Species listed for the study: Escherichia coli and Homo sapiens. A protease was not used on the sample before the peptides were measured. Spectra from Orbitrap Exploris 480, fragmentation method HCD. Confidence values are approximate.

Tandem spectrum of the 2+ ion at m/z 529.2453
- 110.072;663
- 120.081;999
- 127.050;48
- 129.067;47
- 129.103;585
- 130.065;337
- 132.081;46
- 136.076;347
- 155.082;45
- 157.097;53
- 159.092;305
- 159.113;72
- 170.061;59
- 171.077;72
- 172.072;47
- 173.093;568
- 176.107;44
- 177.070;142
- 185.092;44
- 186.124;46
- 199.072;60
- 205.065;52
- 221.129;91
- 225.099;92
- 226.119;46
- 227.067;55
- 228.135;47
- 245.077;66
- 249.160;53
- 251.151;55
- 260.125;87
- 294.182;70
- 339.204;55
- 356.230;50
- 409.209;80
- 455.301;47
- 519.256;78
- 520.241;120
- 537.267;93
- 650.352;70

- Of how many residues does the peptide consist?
  Peptide length = 8 residues.

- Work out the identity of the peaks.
  120.081  imm. F
136.076  imm. Y
227.067  b2-H2O
245.077  b2
294.182  y2
409.209  y3
519.256  y4-H2O
520.241  prec-H2O^2
537.267  y4
650.352  y5

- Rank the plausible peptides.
  EDYIQDKF
Confidence: confident, 99%